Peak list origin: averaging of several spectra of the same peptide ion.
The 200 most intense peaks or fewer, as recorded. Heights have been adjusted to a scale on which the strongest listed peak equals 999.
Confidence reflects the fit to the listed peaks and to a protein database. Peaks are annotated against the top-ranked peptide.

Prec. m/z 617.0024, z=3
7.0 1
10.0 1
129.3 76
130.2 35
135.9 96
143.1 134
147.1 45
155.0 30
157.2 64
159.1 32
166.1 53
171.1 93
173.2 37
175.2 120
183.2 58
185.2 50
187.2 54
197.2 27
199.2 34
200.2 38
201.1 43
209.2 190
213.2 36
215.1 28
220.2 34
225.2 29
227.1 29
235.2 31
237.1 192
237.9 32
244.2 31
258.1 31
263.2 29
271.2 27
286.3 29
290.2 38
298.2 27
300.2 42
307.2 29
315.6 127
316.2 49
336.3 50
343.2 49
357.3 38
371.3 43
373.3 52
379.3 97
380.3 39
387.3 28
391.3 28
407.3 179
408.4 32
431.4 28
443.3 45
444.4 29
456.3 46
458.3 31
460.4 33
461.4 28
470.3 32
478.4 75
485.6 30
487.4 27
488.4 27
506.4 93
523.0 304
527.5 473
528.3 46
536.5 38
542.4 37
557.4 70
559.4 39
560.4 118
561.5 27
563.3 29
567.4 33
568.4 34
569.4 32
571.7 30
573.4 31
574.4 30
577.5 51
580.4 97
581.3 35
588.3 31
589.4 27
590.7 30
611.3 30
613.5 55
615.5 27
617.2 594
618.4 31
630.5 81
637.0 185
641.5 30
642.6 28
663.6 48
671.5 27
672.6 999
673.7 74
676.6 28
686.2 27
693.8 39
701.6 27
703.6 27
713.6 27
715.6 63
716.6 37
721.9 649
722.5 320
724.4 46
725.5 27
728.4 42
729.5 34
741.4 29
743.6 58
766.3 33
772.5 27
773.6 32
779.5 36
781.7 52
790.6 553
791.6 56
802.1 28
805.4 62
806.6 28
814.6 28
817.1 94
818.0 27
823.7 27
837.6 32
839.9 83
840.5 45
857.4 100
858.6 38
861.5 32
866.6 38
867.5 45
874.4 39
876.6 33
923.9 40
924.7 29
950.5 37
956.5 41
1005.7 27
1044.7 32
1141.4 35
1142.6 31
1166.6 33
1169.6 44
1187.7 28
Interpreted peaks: 135.9 b3 2+, 143.1 a2, 171.1 b2, 175.2 y1, 379.3 a4, 407.3 b4, 408.4 b4 iso1, 506.4 b5, 523.0 y9 2+, 527.5 y14 3+, 577.5 b6, 580.4 y10 2+, 630.5 y5, 637.0 y11 2+ or b13-H2O 2+, 672.6 y12 2+, 721.9 y13 2+, 790.6 y14 2+, 805.4 b8, 806.6 b8 iso1, 839.9 y15 2+, 857.4 y7-NH3, 858.6 y7-NH3 iso1, 874.4 y7, 876.6 b9, 1044.7 y9
Top candidate: GLVHVAIDAVEDAVRER
Estimated probability: 99%
PTMs: none | Molecular formula: C79H133N25O26 | Theoretical neutral mass: 1847.9854 Da | Explained intensity: 44% | Bond coverage: 11 of 16

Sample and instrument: Organism: Zea mays. The peptide ions were fragmented by HCD. Fragment m/z values are accurate only to about 0.5.